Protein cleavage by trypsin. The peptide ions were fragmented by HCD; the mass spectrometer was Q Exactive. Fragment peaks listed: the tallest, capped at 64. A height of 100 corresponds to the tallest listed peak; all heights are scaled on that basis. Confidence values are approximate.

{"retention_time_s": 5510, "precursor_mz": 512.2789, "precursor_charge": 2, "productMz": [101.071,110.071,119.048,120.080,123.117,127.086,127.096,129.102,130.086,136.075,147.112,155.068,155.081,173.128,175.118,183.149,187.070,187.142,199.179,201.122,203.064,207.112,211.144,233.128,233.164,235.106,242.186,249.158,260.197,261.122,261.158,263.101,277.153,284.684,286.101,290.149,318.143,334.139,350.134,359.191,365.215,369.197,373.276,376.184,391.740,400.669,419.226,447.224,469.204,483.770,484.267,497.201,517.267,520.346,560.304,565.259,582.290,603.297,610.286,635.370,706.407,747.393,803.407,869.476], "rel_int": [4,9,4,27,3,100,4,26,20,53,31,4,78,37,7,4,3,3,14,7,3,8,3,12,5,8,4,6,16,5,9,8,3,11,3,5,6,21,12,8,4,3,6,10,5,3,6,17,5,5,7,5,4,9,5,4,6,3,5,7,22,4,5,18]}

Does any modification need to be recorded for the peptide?
None to report.

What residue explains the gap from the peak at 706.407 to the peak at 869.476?
That is a gap of 163.069, so it matches tyrosine (Y) (residue mass 163.063).

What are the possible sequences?
GPYADFLIK [near certain, 99%]

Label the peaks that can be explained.
120.080 imm F; 127.086 a2; 129.102 y1-H2O; 130.086 y1-NH3; 136.075 imm Y; 147.112 y1; 155.081 b2; 187.070 AD internal; 207.112 YA-CO internal; 233.128 PY-CO internal; 233.164 FL-CO internal; 235.106 YA internal; 242.186 y2-H2O; 260.197 y2; 261.122 PY internal; 261.158 FL internal; 263.101 DF internal; 290.149 a3; 318.143 b3; 334.139 ADF internal; 350.134 YAD internal; 373.276 y3; 376.184 DFL internal; 447.224 ADFL internal; 483.770 y8^2; 497.201 YADF internal; 520.346 y4; 635.370 y5; 706.407 y6; 869.476 y7

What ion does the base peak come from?
That peak, m/z 127.086, is a2: the first 2 residues (GP), charge 1+, minus CO.